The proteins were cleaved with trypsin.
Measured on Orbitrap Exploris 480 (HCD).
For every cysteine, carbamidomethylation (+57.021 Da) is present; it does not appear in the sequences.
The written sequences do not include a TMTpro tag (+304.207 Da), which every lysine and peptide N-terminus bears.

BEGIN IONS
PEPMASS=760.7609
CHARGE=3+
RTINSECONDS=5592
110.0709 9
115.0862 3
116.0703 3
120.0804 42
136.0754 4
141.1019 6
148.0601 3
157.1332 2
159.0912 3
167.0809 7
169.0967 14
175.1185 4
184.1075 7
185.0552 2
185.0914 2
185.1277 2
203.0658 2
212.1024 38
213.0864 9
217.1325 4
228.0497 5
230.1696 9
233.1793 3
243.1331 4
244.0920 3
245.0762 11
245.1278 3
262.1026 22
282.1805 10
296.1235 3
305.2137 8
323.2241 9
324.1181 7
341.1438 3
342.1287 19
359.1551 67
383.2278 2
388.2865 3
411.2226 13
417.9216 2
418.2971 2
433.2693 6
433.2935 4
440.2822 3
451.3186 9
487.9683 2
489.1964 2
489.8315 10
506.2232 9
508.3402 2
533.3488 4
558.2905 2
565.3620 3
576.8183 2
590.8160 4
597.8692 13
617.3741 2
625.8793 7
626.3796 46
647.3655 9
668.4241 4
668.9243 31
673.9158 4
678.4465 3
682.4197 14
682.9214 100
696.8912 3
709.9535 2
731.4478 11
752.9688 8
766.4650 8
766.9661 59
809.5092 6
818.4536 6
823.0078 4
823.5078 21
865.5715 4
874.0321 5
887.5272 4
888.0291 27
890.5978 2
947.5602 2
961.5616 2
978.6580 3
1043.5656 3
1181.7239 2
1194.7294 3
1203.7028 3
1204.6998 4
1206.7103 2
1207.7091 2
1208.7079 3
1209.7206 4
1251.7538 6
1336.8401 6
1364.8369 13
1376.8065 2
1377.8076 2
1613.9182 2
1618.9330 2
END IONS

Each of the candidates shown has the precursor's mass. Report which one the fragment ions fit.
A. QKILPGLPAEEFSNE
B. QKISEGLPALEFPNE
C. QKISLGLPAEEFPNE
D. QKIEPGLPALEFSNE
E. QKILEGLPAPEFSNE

B, QKISEGLPALEFPNE. Matches (b and y ions) = 7 for A, 21 for B, 13 for C, 7 for D and 7 for E.

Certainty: confident
Peak identities:
120.0804 immonium F
141.1019 int. PA-CO
148.0601 y1
157.1332 int. AL-CO
169.0967 int. PA
184.1075 int. PN-CO
185.1277 int. AL
212.1024 int. PN
217.1325 int. FP-CO
243.1331 int. LE
244.0920 y2-H2O
245.0762 y2-NH3
245.1278 int. FP
262.1026 y2
282.1805 int. LPA
305.2137 cleaved tag
341.1438 y3-H2O
342.1287 y3-NH3
359.1551 y3
411.2226 int. PALE
433.2693 b1
433.2935 b2++
489.1964 y4-NH3
489.8315 b3++
506.2232 y4
533.3488 b4++
558.2905 int. PALEF
597.8692 b5++
617.3741 b6-H2O++
626.3796 b6++
673.9158 b7-H2O++
682.9214 b7++
731.4478 b8++
766.9661 b9++
823.5078 b10++
865.5715 b2
888.0291 b11++
961.5616 b12++
978.6580 b3
1194.7294 b5
1251.7538 b6
1336.8401 a7
1364.8369 b7